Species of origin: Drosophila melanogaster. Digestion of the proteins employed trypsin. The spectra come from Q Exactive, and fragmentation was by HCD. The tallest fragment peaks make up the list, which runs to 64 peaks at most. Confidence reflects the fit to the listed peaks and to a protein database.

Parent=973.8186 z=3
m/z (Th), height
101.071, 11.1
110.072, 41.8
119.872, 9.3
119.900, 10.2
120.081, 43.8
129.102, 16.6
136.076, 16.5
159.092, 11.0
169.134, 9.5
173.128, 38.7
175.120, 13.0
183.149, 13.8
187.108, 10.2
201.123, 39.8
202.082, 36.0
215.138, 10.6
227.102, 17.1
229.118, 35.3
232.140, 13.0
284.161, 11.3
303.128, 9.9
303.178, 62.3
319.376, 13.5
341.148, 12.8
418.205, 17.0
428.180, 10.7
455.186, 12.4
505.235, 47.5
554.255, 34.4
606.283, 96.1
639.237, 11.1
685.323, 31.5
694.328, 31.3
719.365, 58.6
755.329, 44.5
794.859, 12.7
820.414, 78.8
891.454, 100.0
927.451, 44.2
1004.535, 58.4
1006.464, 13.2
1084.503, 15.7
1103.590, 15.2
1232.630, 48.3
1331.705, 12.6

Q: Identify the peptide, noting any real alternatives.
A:
1. SNPENNVGLM[+15.9949]TLSNTVEVLATLTSDAGR (0.99)

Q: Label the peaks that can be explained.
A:
173.128	LS-CO internal
175.120	y1
201.123	LS internal
202.082	b2
215.138	TL internal
227.102	PE internal
229.118	VE internal
232.140	y2
303.128	SNT internal
303.178	y3
341.148	NPE internal
418.205	y4
428.180	b4
455.186	NPEN internal
505.235	y5
554.255	PENNV internal
606.283	y6
639.237	b6-NH3
719.365	y7
755.329	b7
820.414	y8
891.454	y9
1004.535	y10
1103.590	y11
1232.630	y12
1331.705	y13

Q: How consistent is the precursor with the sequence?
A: The calculated value is m/z 973.8170, and the resulting error is +1.7 ppm.

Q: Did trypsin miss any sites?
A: Zero missed sites.